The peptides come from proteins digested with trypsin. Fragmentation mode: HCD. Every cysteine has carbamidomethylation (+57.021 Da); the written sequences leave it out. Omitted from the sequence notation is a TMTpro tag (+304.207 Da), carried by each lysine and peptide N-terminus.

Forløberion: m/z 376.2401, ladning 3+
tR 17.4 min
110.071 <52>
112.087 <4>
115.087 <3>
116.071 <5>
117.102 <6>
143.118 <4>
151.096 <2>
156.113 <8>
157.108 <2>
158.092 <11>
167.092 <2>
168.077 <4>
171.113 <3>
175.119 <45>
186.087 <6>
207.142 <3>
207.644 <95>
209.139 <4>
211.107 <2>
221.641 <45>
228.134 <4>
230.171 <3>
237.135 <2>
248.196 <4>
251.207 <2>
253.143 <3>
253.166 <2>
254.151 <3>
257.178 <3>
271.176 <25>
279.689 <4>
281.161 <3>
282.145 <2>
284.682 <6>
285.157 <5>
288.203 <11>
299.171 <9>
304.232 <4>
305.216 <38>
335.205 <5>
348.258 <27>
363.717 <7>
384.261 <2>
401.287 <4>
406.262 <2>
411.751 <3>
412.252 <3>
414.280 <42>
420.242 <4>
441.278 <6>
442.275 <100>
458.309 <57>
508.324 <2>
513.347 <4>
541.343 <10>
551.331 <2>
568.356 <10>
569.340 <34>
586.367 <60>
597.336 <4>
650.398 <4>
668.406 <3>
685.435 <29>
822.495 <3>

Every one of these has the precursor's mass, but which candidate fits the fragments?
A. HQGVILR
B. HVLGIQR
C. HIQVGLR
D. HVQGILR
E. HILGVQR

Select D (HVQGILR).

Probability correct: 99%
Identified fragments: imm H = 110.07, imm R-NH3 = 112.09, GI-CO internal = 143.12, y1-H2O = 157.11, y1-NH3 = 158.09, GI internal = 171.11, y1 = 175.12, QG internal = 186.09, b1 2+ = 221.64, VQ internal = 228.13, b2 2+ = 271.18, VQG internal = 285.16, y2 = 288.20, QGI internal = 299.17, cleaved tag = 305.22, b3 2+ = 335.21, b4 2+ = 363.72, y3-NH3 = 384.26, y3 = 401.29, a1 = 414.28, y4-NH3 = 441.28, b1 = 442.28, y4 = 458.31, a2 = 513.35, b2 = 541.34, y5-NH3 = 569.34, y5 = 586.37, y6-NH3 = 668.41, y6 = 685.44